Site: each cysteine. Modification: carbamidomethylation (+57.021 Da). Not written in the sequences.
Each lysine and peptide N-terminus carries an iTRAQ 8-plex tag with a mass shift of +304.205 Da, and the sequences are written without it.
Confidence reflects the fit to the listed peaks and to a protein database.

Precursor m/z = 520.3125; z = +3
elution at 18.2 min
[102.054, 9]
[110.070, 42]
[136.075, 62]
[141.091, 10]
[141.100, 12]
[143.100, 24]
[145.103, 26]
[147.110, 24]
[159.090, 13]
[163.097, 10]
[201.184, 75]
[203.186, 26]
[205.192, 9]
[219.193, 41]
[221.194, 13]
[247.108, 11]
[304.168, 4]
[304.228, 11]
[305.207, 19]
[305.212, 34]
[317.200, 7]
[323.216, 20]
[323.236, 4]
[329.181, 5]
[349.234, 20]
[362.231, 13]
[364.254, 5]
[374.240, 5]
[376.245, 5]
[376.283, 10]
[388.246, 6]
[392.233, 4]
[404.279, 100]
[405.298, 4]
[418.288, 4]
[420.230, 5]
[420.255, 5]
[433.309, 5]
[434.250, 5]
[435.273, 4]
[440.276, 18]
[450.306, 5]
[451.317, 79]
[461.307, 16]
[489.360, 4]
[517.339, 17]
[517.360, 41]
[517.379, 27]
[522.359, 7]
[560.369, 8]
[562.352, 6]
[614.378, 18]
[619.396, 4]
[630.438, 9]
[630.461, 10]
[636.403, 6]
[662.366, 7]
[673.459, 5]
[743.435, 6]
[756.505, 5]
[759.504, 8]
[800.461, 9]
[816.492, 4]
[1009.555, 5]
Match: VILEGEYK [very high, 99%]
Modified residues: only the fixed ones
Formula: C58[13C]14H119N15[15N]2O20
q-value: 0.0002
Order not fixed by the main ion series: none
Peak identities: y(1) 451.317 | y(2) 614.378 | y(3) 743.435 | y(4) 800.461 | b(1) 404.279 | b(2) 517.360 | b(3) 630.438 | b(4) 759.504 | y(1)-H2O 433.309 | a(1) 376.283 | immonium E 102.054 | immonium Y 136.075 | whole tag 305.212

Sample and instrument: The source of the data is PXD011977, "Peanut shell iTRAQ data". Sample from Arachis hypogaea. Recorded for this sample: run type: fraction series; material: shell; extract: high-pH reversed-phase peptide fraction; itraq channels: mixed treatment conditions. The proteins had been digested by trypsin. The mass spectrometer was TripleTOF 5600.